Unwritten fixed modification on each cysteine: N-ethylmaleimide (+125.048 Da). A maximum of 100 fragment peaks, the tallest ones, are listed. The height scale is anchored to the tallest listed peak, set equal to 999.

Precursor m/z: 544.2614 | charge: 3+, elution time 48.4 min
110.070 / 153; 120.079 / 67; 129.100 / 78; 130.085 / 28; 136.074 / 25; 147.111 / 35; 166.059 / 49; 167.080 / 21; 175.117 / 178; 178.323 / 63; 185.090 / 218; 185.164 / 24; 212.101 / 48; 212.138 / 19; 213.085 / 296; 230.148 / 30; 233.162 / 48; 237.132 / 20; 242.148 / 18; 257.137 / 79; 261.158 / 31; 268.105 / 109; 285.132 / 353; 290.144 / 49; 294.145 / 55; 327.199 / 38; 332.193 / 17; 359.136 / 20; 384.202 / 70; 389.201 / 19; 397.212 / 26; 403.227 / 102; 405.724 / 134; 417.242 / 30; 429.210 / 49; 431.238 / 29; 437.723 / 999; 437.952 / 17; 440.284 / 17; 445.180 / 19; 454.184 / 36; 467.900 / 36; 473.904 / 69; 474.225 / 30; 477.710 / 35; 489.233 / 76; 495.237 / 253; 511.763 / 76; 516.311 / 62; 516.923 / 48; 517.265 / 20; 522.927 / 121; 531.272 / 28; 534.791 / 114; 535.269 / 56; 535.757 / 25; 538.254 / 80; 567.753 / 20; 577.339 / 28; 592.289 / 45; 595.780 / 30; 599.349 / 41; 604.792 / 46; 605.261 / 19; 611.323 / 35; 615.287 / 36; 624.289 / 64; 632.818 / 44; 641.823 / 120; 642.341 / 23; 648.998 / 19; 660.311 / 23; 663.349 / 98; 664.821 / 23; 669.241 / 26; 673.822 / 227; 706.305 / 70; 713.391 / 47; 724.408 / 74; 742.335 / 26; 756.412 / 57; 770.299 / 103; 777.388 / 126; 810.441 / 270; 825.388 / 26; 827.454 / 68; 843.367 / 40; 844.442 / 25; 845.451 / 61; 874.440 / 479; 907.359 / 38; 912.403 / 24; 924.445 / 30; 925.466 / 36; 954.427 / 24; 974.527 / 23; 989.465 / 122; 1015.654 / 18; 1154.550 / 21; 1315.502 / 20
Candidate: FHVLNLHTMDEM(+15.99)K
Estimated confidence: secure
Other possibilities: none close
Modifications: oxidation on M12; Formula: C71H111N19O21S2; Theoretical neutral mass: 1629.7643 Da; Precursor mass error: -1.2 ppm; Bond coverage: 10 of 12; Precursor neutral mass: 1629.762 Da; Order taken from the database: T8-D10
Labelled peaks:
  147.111 y1
  294.145 y2
  212.101 y3²⁺
  770.299 y6
  907.359 y7
  454.184 y7²⁺
  567.753 y9²⁺
  624.289 y10²⁺
  673.822 y11²⁺
  495.237 y12³⁺
  285.132 b2
  384.202 b3
  611.323 b5
  724.408 b6
  431.238 b7²⁺
  604.792 b10²⁺
  129.100 y1-H2O
  130.085 y1-NH3
  230.148 y2-CH4SO
  605.261 y5-CH4SO
  706.305 y6-CH4SO
  843.367 y7-CH4SO
  445.180 y7-H2O²⁺
  592.289 y10-CH4SO²⁺
  615.287 y10-H2O²⁺
  641.823 y11-CH4SO²⁺
  664.821 y11-H2O²⁺
  844.442 b7-NH3
  595.780 b10-H2O²⁺
  660.311 b11-H2O²⁺
  257.137 a2
  522.927 parent-CH4SO³⁺
  538.254 parent-H2O³⁺
  327.199 internal VLN
  440.284 internal VLNL
  110.070 Imm-H
  120.079 Imm-F

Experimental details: The study covers Yarrowia lipolytica and Rhodotorula toruloides. Conditions of this sample: strain: IFO0880; material: cells; method: label-free data-dependent acquisition, Orbitrap Fusion Lumos. The protein sample was treated with trypsin for digestion. Fragment ions were generated by HCD.